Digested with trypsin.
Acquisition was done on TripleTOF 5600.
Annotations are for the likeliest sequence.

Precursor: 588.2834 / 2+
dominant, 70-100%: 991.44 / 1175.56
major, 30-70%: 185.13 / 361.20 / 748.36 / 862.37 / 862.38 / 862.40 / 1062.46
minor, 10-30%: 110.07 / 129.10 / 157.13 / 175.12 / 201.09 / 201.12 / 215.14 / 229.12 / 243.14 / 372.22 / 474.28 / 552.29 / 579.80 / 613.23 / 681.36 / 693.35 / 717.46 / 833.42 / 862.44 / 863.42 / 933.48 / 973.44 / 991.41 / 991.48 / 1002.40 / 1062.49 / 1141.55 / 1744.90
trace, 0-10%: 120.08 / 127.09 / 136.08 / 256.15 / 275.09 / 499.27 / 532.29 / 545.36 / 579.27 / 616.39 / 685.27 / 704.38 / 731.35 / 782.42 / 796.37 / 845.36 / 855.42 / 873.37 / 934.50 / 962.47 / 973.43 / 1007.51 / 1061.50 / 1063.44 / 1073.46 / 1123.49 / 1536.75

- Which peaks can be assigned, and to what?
  175.12: y1; 361.20: y2; 474.28: y3; 748.36: y5; 862.40: y6; 991.44: y7; 1062.49: y8; 185.13: b2; 845.36: y6-NH3; 973.43: y7-H2O; 685.27: b6-NH3; 579.27: p-H2O++

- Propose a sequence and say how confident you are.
  LAENC(cam)NLWR
Match confidence: confident

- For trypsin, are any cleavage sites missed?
  Zero missed sites.